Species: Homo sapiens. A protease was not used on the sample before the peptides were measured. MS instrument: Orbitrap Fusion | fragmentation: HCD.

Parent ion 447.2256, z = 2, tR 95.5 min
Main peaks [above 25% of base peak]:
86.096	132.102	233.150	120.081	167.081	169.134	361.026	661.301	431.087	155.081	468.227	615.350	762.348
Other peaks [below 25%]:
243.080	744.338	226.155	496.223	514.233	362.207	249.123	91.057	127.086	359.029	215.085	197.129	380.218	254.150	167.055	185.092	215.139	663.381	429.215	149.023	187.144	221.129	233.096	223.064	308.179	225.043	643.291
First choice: EMGPVFTL [90%]
PTMs: none; Mass error: +0.2 ppm; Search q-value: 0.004; Protein: Cytochrome c oxidase subunit 2 (MT-CO2, P00403); Neutral mass: 892.437 Da; Order taken from the database: E1-V5
Identified fragments:
132.102 y1
233.150 y2
380.218 y3
514.233 b5
661.301 b6
762.348 b7
215.139 y2-18
362.207 y3-18
615.350 y6-18
243.080 b2-18
496.223 b5-18
643.291 b6-18
744.338 b7-18
233.096 a2
127.086 internal GP-28
155.081 internal GP
169.134 internal PV-28
197.129 internal PV
221.129 internal FT-28
249.123 internal FT
254.150 internal GPV
86.096 Imm-L/I
120.081 Imm-F